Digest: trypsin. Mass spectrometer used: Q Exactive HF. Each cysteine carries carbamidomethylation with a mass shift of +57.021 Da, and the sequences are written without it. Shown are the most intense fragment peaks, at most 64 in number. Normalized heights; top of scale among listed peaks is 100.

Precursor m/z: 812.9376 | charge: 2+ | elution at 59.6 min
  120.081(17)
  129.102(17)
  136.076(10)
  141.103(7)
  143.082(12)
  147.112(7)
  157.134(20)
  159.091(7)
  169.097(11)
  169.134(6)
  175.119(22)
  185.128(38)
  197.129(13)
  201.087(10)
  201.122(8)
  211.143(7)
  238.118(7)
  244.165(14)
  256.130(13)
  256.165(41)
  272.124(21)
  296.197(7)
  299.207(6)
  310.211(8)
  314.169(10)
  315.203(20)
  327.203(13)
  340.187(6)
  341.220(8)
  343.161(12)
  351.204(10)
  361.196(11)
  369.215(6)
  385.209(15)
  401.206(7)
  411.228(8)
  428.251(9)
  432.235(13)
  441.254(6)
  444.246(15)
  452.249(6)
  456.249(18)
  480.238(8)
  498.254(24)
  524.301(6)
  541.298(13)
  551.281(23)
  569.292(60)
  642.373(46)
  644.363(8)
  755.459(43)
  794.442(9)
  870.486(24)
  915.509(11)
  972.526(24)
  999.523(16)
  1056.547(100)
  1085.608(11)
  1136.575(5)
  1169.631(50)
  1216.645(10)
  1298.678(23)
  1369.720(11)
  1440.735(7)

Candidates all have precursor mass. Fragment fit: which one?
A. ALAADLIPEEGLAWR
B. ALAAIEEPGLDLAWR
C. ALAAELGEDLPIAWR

Option C. Count of matched b and y ions: 9 for A, 10 for B and 16 for C.

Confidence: 99%
Labelled peaks:
1056.547  y9
1169.631  y10
642.373  y5
755.459  y6
256.165  b3
185.128  b2
870.486  y7
1298.678  y11
175.119  y1
272.124  int(AAE)
157.134  a2
456.249  b5
999.523  y8
385.209  int(LAAE)
327.203  b4
432.235  y3
143.082  int(AA)
1369.720  y12
361.196  y2
314.169  int(AEL)
201.087  int(AE)
428.251  a5
1440.735  y13
211.143  int(LP)
159.091  immonium W
299.207  a4